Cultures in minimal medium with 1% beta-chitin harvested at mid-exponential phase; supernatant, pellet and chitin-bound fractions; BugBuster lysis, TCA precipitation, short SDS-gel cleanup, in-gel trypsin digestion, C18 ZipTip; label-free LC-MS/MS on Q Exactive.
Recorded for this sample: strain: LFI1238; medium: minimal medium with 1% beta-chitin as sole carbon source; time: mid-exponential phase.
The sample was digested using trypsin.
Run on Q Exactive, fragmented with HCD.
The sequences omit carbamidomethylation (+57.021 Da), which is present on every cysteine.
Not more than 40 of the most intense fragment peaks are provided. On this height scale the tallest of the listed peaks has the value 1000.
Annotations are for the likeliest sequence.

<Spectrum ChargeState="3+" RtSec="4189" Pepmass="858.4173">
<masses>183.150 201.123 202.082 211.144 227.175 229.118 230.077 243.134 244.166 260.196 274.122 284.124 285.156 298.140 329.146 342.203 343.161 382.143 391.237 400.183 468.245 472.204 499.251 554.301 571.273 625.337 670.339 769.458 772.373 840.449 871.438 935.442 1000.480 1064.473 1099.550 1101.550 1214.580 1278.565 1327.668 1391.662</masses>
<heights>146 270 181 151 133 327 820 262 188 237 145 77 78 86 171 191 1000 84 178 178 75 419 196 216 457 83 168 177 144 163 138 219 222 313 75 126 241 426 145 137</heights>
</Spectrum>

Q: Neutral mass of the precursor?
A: 2572.230 Da, where the mass equals 3 times (m/z − 1.00728).

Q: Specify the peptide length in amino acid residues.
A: The peptide has 22 residues.

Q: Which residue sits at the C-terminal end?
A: K, lysine.

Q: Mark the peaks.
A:
260.196 y2
391.237 y3
554.301 y4
625.337 y5
772.373 y6
935.442 y7
1064.473 y8
1278.565 y10
1391.662 y11
230.077 b2
343.161 b3
472.204 b4
571.273 b5
670.339 b6
840.449 b8
871.438 y7-64
1000.480 y8-64
1099.550 y9-64
1214.580 y10-64
1327.668 y11-64
202.082 a2
201.123 int. DI-28
227.175 int. LI
229.118 int. DI
243.134 int. IE
285.156 int. GIN
342.203 int. IEV
382.143 int. YM(+15.99)A
400.183 int. GIND

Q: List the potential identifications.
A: NDIEVVGINDLIDVEYM(+15.99)AYMLK [90%]

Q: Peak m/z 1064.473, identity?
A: The signal at m/z 1064.473 corresponds to y8, namely the last 8 residues (EYMAYMLK), charge 1+.

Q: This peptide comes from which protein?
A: Glyceraldehyde-3-phosphate dehydrogenase (gap, B6ENP0), residues 25 to 46.

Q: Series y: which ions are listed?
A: y2, y3, y4, y5, y6, y7, y8, y10 and y11.